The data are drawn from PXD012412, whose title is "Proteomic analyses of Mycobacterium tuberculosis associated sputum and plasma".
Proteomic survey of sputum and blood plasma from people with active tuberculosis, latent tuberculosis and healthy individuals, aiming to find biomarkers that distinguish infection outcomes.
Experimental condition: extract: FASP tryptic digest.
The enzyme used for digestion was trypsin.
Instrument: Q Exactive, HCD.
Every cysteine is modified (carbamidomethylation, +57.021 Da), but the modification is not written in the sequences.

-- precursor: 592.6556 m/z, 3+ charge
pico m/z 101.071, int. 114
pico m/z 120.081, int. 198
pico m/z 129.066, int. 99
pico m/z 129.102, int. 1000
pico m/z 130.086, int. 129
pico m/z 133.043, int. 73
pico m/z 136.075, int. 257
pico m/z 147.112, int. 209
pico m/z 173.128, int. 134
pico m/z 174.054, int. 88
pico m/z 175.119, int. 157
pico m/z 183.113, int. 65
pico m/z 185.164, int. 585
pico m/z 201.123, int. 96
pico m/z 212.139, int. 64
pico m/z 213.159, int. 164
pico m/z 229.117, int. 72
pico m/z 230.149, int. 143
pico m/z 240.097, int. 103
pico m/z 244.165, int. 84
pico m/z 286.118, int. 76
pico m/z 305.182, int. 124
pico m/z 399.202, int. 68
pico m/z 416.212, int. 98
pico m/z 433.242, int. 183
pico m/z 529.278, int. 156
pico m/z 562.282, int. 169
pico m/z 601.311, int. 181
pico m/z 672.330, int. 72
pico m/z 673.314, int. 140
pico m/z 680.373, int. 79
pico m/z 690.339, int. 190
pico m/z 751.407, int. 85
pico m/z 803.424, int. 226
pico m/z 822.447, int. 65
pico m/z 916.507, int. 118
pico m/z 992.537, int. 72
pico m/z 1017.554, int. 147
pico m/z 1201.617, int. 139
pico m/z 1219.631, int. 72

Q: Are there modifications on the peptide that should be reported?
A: Yes, this peptide has oxidation on W6.

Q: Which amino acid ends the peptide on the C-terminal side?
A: Lysine (K).

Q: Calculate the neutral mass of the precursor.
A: 1774.945 Da, found by subtracting 1.00728 from the m/z and multiplying the difference by 3.

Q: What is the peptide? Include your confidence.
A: VLDTKW[Oxidation]TLLQEQGTK
Estimated probability: 90%

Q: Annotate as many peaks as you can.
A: 129.102 is y1-H2O, 185.164 is a2, 803.424 is y7, 147.112 is y1, 690.339 is y6, 433.242 is y4, 601.311 is y10-H2O++, 562.282 is y5, 213.159 is b2, 1017.554 is y9, 230.149 is y2-H2O, 673.314 is y6-NH3, 1201.617 is y10-H2O, 130.086 is y1-NH3, 305.182 is y3, 916.507 is y8, 101.071 is imm(Q), 416.212 is y4-NH3, 201.123 is int. LD-CO, 672.330 is y6-H2O, 1219.631 is y10, 229.117 is int. LD